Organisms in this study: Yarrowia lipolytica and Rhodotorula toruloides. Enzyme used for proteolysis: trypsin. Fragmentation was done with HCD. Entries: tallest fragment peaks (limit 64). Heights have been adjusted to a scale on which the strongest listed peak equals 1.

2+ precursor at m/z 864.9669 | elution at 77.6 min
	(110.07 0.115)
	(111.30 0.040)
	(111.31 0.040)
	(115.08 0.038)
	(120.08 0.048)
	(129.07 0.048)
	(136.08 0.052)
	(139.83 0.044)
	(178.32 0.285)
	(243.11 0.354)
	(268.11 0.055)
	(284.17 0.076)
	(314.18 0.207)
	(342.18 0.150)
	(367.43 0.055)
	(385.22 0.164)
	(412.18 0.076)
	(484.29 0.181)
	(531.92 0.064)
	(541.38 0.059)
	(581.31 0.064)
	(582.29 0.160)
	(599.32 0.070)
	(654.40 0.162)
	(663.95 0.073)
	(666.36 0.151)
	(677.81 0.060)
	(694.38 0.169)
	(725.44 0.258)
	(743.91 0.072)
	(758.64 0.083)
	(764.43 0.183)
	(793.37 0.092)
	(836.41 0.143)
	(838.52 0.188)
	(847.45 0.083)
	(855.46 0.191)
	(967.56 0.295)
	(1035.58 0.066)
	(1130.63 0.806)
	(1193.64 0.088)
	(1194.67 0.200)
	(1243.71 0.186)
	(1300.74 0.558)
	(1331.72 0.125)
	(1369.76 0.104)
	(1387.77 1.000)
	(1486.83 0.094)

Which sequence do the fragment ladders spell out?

Taking the precursor at m/z 864.9669 with its charge of 2+, we get a neutral mass of 1727.919 Da.

y ladder from the C-terminus, baseline water + proton = 19.018:
y2 284.17: +265.15 = maybe H + K; order not shown
y3 385.22: +101.05 = T
y4 484.29: +99.07 = V
y6 654.40: +170.11 = maybe A + V, or G + L/I; order not shown
y7 725.44: +71.04 = A
y8 838.52: +113.08 = L/I
y9 967.56: +129.04 = E
y10 1130.63: +163.07 = Y
y11 1243.71: +113.08 = L/I
y12 1300.74: +57.03 = G
y13 1387.77: +87.03 = S
y14 1486.83: +99.06 = V
Taking the last y ion from MH+ leaves 242.10 = maybe N + Q; order not shown

b series from the N-terminal end, starting value H+ (1.007):
b? 129.07: +128.06 = maybe Q, or A + G; order not shown
b? 243.11: +114.04 = N
b? 342.18: +99.07 = V
b? 599.32: +257.14 = maybe E + K, or R + T; order not shown

What the steps support is <128.06>NVSGLYELA<170.11>VT<265.15>; they leave the rest open. L stands for leucine or isoleucine, which have the same mass.

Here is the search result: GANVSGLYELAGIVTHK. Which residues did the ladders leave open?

Gap 128.06 -> GA (128.059)
Gap 170.11 -> GI (170.106)
Gap 265.15 -> HK (265.154)
Peptide mass: 1727.921 Da (calculated).

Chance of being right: 99%
Fragment assignments: 1387.77 [y13]; 1130.63 [y10]; 1300.74 [y12]; 243.11 [b3]; 967.56 [y9]; 725.44 [y7]; 314.18 [a4]; 838.52 [y8]; 1243.71 [y11]; 484.29 [y4]; 694.38 [y13++]; 385.22 [y3]; 654.40 [y6]; 582.29 [b7-NH3]; 342.18 [b4]; 110.07 [immonium H]; 1369.76 [y13-H2O]; 1486.83 [y14]; 412.18 [b5-NH3]; 284.17 [y2]; 743.91 [y14++]; 599.32 [b7]; 581.31 [b7-H2O]; 136.08 [immonium Y]; 129.07 [b2]